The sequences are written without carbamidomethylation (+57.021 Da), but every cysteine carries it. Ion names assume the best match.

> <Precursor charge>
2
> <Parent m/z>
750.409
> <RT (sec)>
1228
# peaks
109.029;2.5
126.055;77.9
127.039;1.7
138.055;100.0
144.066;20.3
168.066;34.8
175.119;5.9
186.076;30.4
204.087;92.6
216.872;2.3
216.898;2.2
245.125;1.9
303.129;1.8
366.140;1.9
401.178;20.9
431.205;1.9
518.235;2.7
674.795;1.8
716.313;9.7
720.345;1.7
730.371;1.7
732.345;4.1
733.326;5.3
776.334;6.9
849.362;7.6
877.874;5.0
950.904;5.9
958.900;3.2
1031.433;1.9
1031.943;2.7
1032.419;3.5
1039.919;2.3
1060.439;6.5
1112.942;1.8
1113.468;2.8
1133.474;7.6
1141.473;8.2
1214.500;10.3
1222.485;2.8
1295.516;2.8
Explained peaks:
  730.371 b6
First choice: TTHRPHPAASPSLK
Chance of being right: 60%
Other contenders: none
Measured neutral mass: 1498.803 Da

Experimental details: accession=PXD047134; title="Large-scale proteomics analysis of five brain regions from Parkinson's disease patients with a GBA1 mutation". The sample analysed here came from Homo sapiens. Sample conditions: material: brain tissue; clinical group: idiopathic Parkinson's disease. Enzyme: trypsin. Fragment spectra were generated by HCD and measured on Q Exactive HF.